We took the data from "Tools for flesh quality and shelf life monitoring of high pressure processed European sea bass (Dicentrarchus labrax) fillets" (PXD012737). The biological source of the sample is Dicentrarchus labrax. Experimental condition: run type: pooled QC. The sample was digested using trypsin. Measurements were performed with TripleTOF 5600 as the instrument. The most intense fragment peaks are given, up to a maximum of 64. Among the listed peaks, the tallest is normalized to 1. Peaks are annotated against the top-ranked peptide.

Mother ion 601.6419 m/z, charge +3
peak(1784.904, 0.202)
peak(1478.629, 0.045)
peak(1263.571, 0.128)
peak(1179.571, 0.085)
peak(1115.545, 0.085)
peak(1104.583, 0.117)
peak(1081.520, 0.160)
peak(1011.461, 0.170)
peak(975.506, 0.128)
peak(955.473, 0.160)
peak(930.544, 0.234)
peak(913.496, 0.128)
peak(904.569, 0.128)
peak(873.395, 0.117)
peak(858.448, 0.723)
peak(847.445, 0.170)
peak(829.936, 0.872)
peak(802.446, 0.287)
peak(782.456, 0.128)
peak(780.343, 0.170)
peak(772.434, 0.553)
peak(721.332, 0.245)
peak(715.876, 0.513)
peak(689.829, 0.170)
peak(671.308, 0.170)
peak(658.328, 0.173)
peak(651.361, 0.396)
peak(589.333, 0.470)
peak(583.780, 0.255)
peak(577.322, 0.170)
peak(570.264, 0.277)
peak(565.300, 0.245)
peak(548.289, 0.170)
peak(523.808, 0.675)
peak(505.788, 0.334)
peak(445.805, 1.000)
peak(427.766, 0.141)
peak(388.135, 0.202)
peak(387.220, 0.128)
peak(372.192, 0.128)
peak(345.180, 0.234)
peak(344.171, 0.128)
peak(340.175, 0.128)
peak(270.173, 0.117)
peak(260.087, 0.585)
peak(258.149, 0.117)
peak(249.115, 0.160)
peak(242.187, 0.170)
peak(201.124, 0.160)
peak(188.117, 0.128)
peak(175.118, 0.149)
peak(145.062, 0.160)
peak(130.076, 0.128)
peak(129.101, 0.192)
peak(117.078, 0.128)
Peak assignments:
b2: 145.062
y2-H2O: 242.187
b3: 260.087
internal EEE: 388.135
y5: 589.333
y11++: 651.361
b12++: 658.328
y12++: 715.876
y13++: 772.434
y7: 802.446
y14++: 829.936
y15++: 858.448
b8: 873.395
y8: 930.544
Peptide matches:
#1 SGDLEEELKNVTNNLK, probability 99%
PTMs: none
Elemental formula: C75H127N21O30
Precursor error: -1.1 ppm
Matched intensity: 41%
Backbone bonds with an ion: 9 of 15
Measured neutral mass: 1801.904 Da
Residues the ladder does not order: E6-L8, N10-V11, N13-K16